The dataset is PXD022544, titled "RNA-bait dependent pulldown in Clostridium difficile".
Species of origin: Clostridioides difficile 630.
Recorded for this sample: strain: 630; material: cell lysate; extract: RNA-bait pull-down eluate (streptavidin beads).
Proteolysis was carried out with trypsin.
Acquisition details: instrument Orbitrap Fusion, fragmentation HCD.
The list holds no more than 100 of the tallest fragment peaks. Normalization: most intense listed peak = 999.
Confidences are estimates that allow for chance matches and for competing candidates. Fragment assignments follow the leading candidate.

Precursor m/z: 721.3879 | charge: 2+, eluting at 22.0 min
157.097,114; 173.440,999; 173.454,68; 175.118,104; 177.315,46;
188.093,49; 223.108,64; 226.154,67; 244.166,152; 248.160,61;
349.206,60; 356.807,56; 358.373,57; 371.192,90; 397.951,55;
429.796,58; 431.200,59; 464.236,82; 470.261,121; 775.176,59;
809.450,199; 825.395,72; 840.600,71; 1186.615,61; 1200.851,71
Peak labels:
mz,ion
157.10,b2
226.15,y2-H2O
244.17,y2
371.19,b4
470.26,b5
809.45,y7
1186.62,y10
Peptide matches: {"GVVDVYPNKPEPK": "99%"}
Mods: none; Elemental formula: C66H104N16O20; Monoisotopic mass: 1440.7613 Da; Mass error: -0.0 ppm; Cleavages seen: 6 of 12